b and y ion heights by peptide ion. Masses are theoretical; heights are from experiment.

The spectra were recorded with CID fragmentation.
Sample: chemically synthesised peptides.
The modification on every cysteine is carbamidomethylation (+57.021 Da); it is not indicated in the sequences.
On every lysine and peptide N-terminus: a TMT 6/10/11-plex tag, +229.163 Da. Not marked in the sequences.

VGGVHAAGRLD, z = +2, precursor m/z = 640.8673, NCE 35
mass_to_charge=301.666; y=10; ann=y(6)++,
mass_to_charge=329.239; y=16; ann=b(1),
mass_to_charge=340.208; y=12; ann=b(5)++,
mass_to_charge=370.196; y=1; ann=y(7)++,
mass_to_charge=375.727; y=12; ann=b(6)++,
mass_to_charge=386.260; y=5; ann=b(2),
mass_to_charge=403.230; y=1; ann=y(3),
mass_to_charge=411.245; y=10; ann=b(7)++,
mass_to_charge=439.756; y=7; ann=b(8)++,
mass_to_charge=443.282; y=11; ann=b(3),
mass_to_charge=448.241; y=3; ann=y(9)++,
mass_to_charge=460.251; y=6; ann=y(4),
mass_to_charge=476.752; y=8; ann=y(10)++,
mass_to_charge=517.806; y=100; ann=b(9)++,
mass_to_charge=531.289; y=13; ann=y(5),
mass_to_charge=542.350; y=21; ann=b(4),
mass_to_charge=574.349; y=51; ann=b(10)++,
mass_to_charge=602.326; y=15; ann=y(6),
mass_to_charge=679.409; y=18; ann=b(5),
mass_to_charge=739.385; y=15; ann=y(7),
mass_to_charge=750.446; y=10; ann=b(6),
mass_to_charge=821.483; y=8; ann=b(7),
mass_to_charge=838.453; y=5; ann=y(8),
mass_to_charge=878.505; y=3; ann=b(8),
mass_to_charge=895.474; y=10; ann=y(9),
mass_to_charge=952.496; y=29; ann=y(10),
mass_to_charge=1034.606; y=1; ann=b(9)

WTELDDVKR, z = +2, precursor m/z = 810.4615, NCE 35
mass_to_charge=373.740; y=2; ann=y(4)++,
mass_to_charge=416.250; y=16; ann=b(1),
mass_to_charge=487.795; y=3; ann=y(6)++,
mass_to_charge=517.297; y=7; ann=b(2),
mass_to_charge=532.377; y=6; ann=y(2),
mass_to_charge=552.317; y=2; ann=y(7)++,
mass_to_charge=602.840; y=4; ann=y(8)++,
mass_to_charge=631.445; y=100; ann=y(3),
mass_to_charge=646.340; y=26; ann=b(3),
mass_to_charge=723.406; y=17; ann=b(8)++,
mass_to_charge=746.472; y=100; ann=y(4),
mass_to_charge=759.424; y=11; ann=b(4),
mass_to_charge=861.499; y=10; ann=y(5),
mass_to_charge=874.451; y=90; ann=b(5),
mass_to_charge=974.583; y=23; ann=y(6),
mass_to_charge=989.478; y=90; ann=b(6),
mass_to_charge=1088.546; y=5; ann=b(7),
mass_to_charge=1103.626; y=8; ann=y(7),
mass_to_charge=1204.673; y=25; ann=y(8),
mass_to_charge=1445.804; y=18; ann=b(8)

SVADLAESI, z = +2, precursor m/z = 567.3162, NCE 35
mass_to_charge=219.134; y=35; ann=y(2),
mass_to_charge=348.177; y=14; ann=y(3),
mass_to_charge=416.271; y=2; ann=b(2),
mass_to_charge=419.214; y=6; ann=y(4),
mass_to_charge=487.308; y=29; ann=b(3),
mass_to_charge=532.298; y=10; ann=y(5),
mass_to_charge=602.335; y=8; ann=b(4),
mass_to_charge=647.325; y=8; ann=y(6),
mass_to_charge=715.419; y=20; ann=b(5),
mass_to_charge=718.362; y=2; ann=y(7),
mass_to_charge=786.456; y=37; ann=b(6),
mass_to_charge=915.498; y=100; ann=b(7),
mass_to_charge=1002.531; y=6; ann=b(8)

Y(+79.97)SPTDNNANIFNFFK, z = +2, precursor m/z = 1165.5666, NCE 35
mass_to_charge=376.276; y=15; ann=y(1),
mass_to_charge=473.200; y=17; ann=b(1),
mass_to_charge=523.344; y=12; ann=y(2),
mass_to_charge=560.232; y=12; ann=b(2),
mass_to_charge=657.285; y=2; ann=b(3),
mass_to_charge=670.413; y=10; ann=y(3),
mass_to_charge=672.369; y=2; ann=y(9)++,
mass_to_charge=729.391; y=2; ann=y(10)++,
mass_to_charge=758.332; y=5; ann=b(4),
mass_to_charge=784.456; y=20; ann=y(4),
mass_to_charge=837.428; y=1; ann=y(12)++,
mass_to_charge=873.359; y=100; ann=b(5),
mass_to_charge=885.954; y=3; ann=y(13)++,
mass_to_charge=929.470; y=5; ann=y(14)++,
mass_to_charge=931.524; y=33; ann=y(5),
mass_to_charge=987.402; y=10; ann=b(6),
mass_to_charge=1044.608; y=16; ann=y(6),
mass_to_charge=1101.445; y=40; ann=b(7),
mass_to_charge=1158.651; y=4; ann=y(7),
mass_to_charge=1172.482; y=4; ann=b(8),
mass_to_charge=1229.688; y=12; ann=y(8),
mass_to_charge=1286.525; y=15; ann=b(9),
mass_to_charge=1343.731; y=8; ann=y(9),
mass_to_charge=1399.609; y=21; ann=b(10),
mass_to_charge=1457.774; y=77; ann=y(10),
mass_to_charge=1546.678; y=9; ann=b(11),
mass_to_charge=1572.801; y=9; ann=y(11),
mass_to_charge=1660.721; y=7; ann=b(12),
mass_to_charge=1673.849; y=2; ann=y(12),
mass_to_charge=1770.901; y=14; ann=y(13),
mass_to_charge=1807.789; y=4; ann=b(13),
mass_to_charge=1857.933; y=11; ann=y(14),
mass_to_charge=1954.857; y=8; ann=b(14)

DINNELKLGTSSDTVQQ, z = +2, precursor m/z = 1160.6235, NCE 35
mass_to_charge=345.197; y=5; ann=b(1),
mass_to_charge=458.281; y=4; ann=b(2),
mass_to_charge=572.324; y=10; ann=b(3),
mass_to_charge=590.278; y=2; ann=y(5),
mass_to_charge=677.310; y=1; ann=y(6),
mass_to_charge=686.367; y=6; ann=b(4),
mass_to_charge=696.880; y=1; ann=y(11)++,
mass_to_charge=699.922; y=14; ann=b(8)++,
mass_to_charge=728.432; y=5; ann=b(9)++,
mass_to_charge=753.422; y=6; ann=y(12)++,
mass_to_charge=764.342; y=6; ann=y(7),
mass_to_charge=778.956; y=3; ann=b(10)++,
mass_to_charge=815.410; y=23; ann=b(5),
mass_to_charge=822.472; y=10; ann=b(11)++,
mass_to_charge=865.390; y=2; ann=y(8),
mass_to_charge=865.988; y=2; ann=b(12)++,
mass_to_charge=874.965; y=13; ann=y(14)++,
mass_to_charge=922.411; y=8; ann=y(9),
mass_to_charge=923.502; y=100; ann=b(13)++,
mass_to_charge=928.494; y=12; ann=b(6),
mass_to_charge=931.987; y=4; ann=y(15)++,
mass_to_charge=974.025; y=32; ann=b(14)++,
mass_to_charge=988.529; y=7; ann=y(16)++,
mass_to_charge=1023.560; y=57; ann=b(15)++,
mass_to_charge=1035.495; y=11; ann=y(10),
mass_to_charge=1087.589; y=87; ann=b(16)++,
mass_to_charge=1285.752; y=21; ann=b(7),
mass_to_charge=1392.753; y=10; ann=y(11),
mass_to_charge=1398.836; y=15; ann=b(8),
mass_to_charge=1455.857; y=8; ann=b(9),
mass_to_charge=1505.837; y=8; ann=y(12),
mass_to_charge=1556.905; y=7; ann=b(10),
mass_to_charge=1634.880; y=5; ann=y(13),
mass_to_charge=1730.969; y=5; ann=b(12),
mass_to_charge=1748.923; y=6; ann=y(14),
mass_to_charge=1845.996; y=4; ann=b(13),
mass_to_charge=1976.050; y=4; ann=y(16)

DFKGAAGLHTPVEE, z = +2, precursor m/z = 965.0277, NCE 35
mass_to_charge=345.197; y=12; ann=b(1),
mass_to_charge=473.224; y=22; ann=y(4),
mass_to_charge=492.266; y=2; ann=b(2),
mass_to_charge=553.324; y=25; ann=b(7)++,
mass_to_charge=574.272; y=14; ann=y(5),
mass_to_charge=609.866; y=26; ann=b(8)++,
mass_to_charge=678.395; y=100; ann=b(9)++,
mass_to_charge=711.331; y=14; ann=y(6),
mass_to_charge=728.919; y=65; ann=b(10)++,
mass_to_charge=777.446; y=10; ann=b(11)++,
mass_to_charge=792.933; y=14; ann=y(13)++,
mass_to_charge=824.415; y=2; ann=y(7),
mass_to_charge=826.980; y=48; ann=b(12)++,
mass_to_charge=849.523; y=14; ann=b(3),
mass_to_charge=881.436; y=9; ann=y(8),
mass_to_charge=891.501; y=63; ann=b(13)++,
mass_to_charge=906.545; y=7; ann=b(4),
mass_to_charge=952.473; y=1; ann=y(9),
mass_to_charge=977.582; y=14; ann=b(5),
mass_to_charge=1023.511; y=2; ann=y(10),
mass_to_charge=1048.619; y=23; ann=b(6),
mass_to_charge=1080.532; y=6; ann=y(11),
mass_to_charge=1105.641; y=20; ann=b(7),
mass_to_charge=1218.725; y=59; ann=b(8),
mass_to_charge=1355.784; y=28; ann=b(9),
mass_to_charge=1437.790; y=4; ann=y(12),
mass_to_charge=1456.831; y=27; ann=b(10),
mass_to_charge=1584.858; y=12; ann=y(13)

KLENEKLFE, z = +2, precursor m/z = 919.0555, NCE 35
mass_to_charge=504.782; y=2; ann=y(6)++,
mass_to_charge=536.824; y=1; ann=b(5)++,
mass_to_charge=587.428; y=32; ann=b(1),
mass_to_charge=700.512; y=12; ann=b(2),
mass_to_charge=715.453; y=70; ann=b(6)++,
mass_to_charge=765.471; y=25; ann=y(4),
mass_to_charge=771.995; y=100; ann=b(7)++,
mass_to_charge=829.555; y=41; ann=b(3),
mass_to_charge=845.529; y=97; ann=b(8)++,
mass_to_charge=894.513; y=3; ann=y(5),
mass_to_charge=943.598; y=9; ann=b(4),
mass_to_charge=1008.556; y=24; ann=y(6),
mass_to_charge=1072.640; y=23; ann=b(5),
mass_to_charge=1137.599; y=4; ann=y(7),
mass_to_charge=1250.683; y=28; ann=y(8)

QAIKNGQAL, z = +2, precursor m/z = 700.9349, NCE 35
mass_to_charge=331.198; y=1; ann=y(3),
mass_to_charge=358.229; y=15; ann=b(1),
mass_to_charge=429.266; y=13; ann=b(2),
mass_to_charge=430.264; y=3; ann=y(6)++,
mass_to_charge=450.308; y=11; ann=b(4)++,
mass_to_charge=502.262; y=1; ann=y(5),
mass_to_charge=507.329; y=31; ann=b(5)++,
mass_to_charge=522.324; y=4; ann=y(8)++,
mass_to_charge=535.840; y=15; ann=b(6)++,
mass_to_charge=542.350; y=15; ann=b(3),
mass_to_charge=599.869; y=100; ann=b(7)++,
mass_to_charge=635.388; y=92; ann=b(8)++,
mass_to_charge=859.520; y=17; ann=y(6),
mass_to_charge=899.608; y=5; ann=b(4),
mass_to_charge=972.604; y=9; ann=y(7),
mass_to_charge=1013.651; y=2; ann=b(5),
mass_to_charge=1043.641; y=21; ann=y(8),
mass_to_charge=1070.672; y=1; ann=b(6)

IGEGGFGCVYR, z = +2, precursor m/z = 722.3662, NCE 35
mass_to_charge=338.182; y=3; ann=y(2),
mass_to_charge=343.254; y=35; ann=b(1),
mass_to_charge=400.276; y=13; ann=b(2),
mass_to_charge=401.189; y=2; ann=y(6)++,
mass_to_charge=437.251; y=3; ann=y(3),
mass_to_charge=458.211; y=7; ann=y(8)++,
mass_to_charge=529.318; y=52; ann=b(3),
mass_to_charge=586.340; y=8; ann=b(4),
mass_to_charge=597.281; y=5; ann=y(4),
mass_to_charge=643.361; y=20; ann=b(5),
mass_to_charge=654.303; y=9; ann=y(5),
mass_to_charge=790.430; y=15; ann=b(6),
mass_to_charge=801.371; y=5; ann=y(6),
mass_to_charge=847.451; y=11; ann=b(7),
mass_to_charge=858.393; y=13; ann=y(7),
mass_to_charge=915.414; y=83; ann=y(8),
mass_to_charge=1007.482; y=31; ann=b(8),
mass_to_charge=1044.457; y=12; ann=y(9),
mass_to_charge=1101.478; y=100; ann=y(10),
mass_to_charge=1106.550; y=36; ann=b(9),
mass_to_charge=1269.614; y=34; ann=b(10)

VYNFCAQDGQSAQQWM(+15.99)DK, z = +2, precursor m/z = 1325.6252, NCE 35
mass_to_charge=376.276; y=10; ann=y(1),
mass_to_charge=491.303; y=3; ann=y(2),
mass_to_charge=492.302; y=7; ann=b(2),
mass_to_charge=606.345; y=20; ann=b(3),
mass_to_charge=753.413; y=10; ann=b(4),
mass_to_charge=824.417; y=7; ann=y(4),
mass_to_charge=913.444; y=13; ann=b(5),
mass_to_charge=952.476; y=3; ann=y(5),
mass_to_charge=984.481; y=10; ann=b(6),
mass_to_charge=1080.535; y=7; ann=y(6),
mass_to_charge=1112.540; y=13; ann=b(7),
mass_to_charge=1151.572; y=7; ann=y(7),
mass_to_charge=1227.567; y=100; ann=b(8),
mass_to_charge=1238.604; y=13; ann=y(8),
mass_to_charge=1284.588; y=43; ann=b(9),
mass_to_charge=1412.647; y=13; ann=b(10),
mass_to_charge=1423.684; y=53; ann=y(10),
mass_to_charge=1499.679; y=7; ann=b(11),
mass_to_charge=1538.711; y=7; ann=y(11),
mass_to_charge=1570.716; y=7; ann=b(12),
mass_to_charge=1698.774; y=7; ann=b(13),
mass_to_charge=1826.833; y=7; ann=b(14)

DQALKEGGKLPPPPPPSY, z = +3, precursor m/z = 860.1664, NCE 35
mass_to_charge=345.197; y=5; ann=b(1),
mass_to_charge=366.166; y=7; ann=y(3),
mass_to_charge=463.219; y=42; ann=y(4),
mass_to_charge=473.256; y=1; ann=b(2),
mass_to_charge=507.821; y=3; ann=b(5)++,
mass_to_charge=544.293; y=2; ann=b(3),
mass_to_charge=560.271; y=34; ann=y(5),
mass_to_charge=572.342; y=5; ann=b(6)++,
mass_to_charge=600.853; y=2; ann=b(7)++,
mass_to_charge=629.364; y=2; ann=b(8)++,
mass_to_charge=657.324; y=78; ann=y(6),
mass_to_charge=689.900; y=6; ann=y(11)++,
mass_to_charge=718.411; y=3; ann=y(12)++,
mass_to_charge=754.377; y=14; ann=y(7),
mass_to_charge=782.932; y=1; ann=y(13)++,
mass_to_charge=807.993; y=100; ann=b(9)++,
mass_to_charge=851.430; y=13; ann=y(8),
mass_to_charge=864.535; y=37; ann=b(10)++,
mass_to_charge=913.061; y=55; ann=b(11)++,
mass_to_charge=961.588; y=50; ann=b(12)++,
mass_to_charge=964.514; y=1; ann=y(9),
mass_to_charge=1010.114; y=46; ann=b(13)++,
mass_to_charge=1014.635; y=3; ann=b(5),
mass_to_charge=1058.640; y=33; ann=b(14)++,
mass_to_charge=1107.167; y=2; ann=b(15)++,
mass_to_charge=1117.651; y=5; ann=y(17)++,
mass_to_charge=1143.677; y=4; ann=b(6),
mass_to_charge=1199.209; y=1; ann=b(17)++,
mass_to_charge=1200.699; y=1; ann=b(7),
mass_to_charge=1257.720; y=1; ann=b(8),
mass_to_charge=1378.793; y=1; ann=y(11),
mass_to_charge=1564.857; y=1; ann=y(13),
mass_to_charge=1728.062; y=3; ann=b(10)

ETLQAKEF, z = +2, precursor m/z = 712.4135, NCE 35
mass_to_charge=359.213; y=18; ann=b(1),
mass_to_charge=460.260; y=17; ann=b(2),
mass_to_charge=482.787; y=3; ann=y(6)++,
mass_to_charge=533.311; y=5; ann=y(7)++,
mass_to_charge=565.353; y=53; ann=b(6)++,
mass_to_charge=573.345; y=16; ann=b(3),
mass_to_charge=629.874; y=100; ann=b(7)++,
mass_to_charge=652.387; y=13; ann=y(3),
mass_to_charge=701.403; y=27; ann=b(4),
mass_to_charge=723.424; y=12; ann=y(4),
mass_to_charge=772.440; y=9; ann=b(5),
mass_to_charge=851.482; y=13; ann=y(5),
mass_to_charge=964.567; y=6; ann=y(6),
mass_to_charge=1065.614; y=10; ann=y(7)

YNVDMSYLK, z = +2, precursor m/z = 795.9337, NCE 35
mass_to_charge=376.276; y=23; ann=y(1),
mass_to_charge=393.234; y=14; ann=b(1),
mass_to_charge=489.360; y=16; ann=y(2),
mass_to_charge=507.276; y=24; ann=b(2),
mass_to_charge=599.821; y=2; ann=y(8)++,
mass_to_charge=606.345; y=13; ann=b(3),
mass_to_charge=652.423; y=14; ann=y(3),
mass_to_charge=721.372; y=100; ann=b(4),
mass_to_charge=739.455; y=21; ann=y(4),
mass_to_charge=852.412; y=15; ann=b(5),
mass_to_charge=870.496; y=77; ann=y(5),
mass_to_charge=939.444; y=11; ann=b(6),
mass_to_charge=985.523; y=29; ann=y(6),
mass_to_charge=1084.591; y=16; ann=y(7),
mass_to_charge=1102.508; y=12; ann=b(7),
mass_to_charge=1198.634; y=21; ann=y(8),
mass_to_charge=1215.592; y=13; ann=b(8)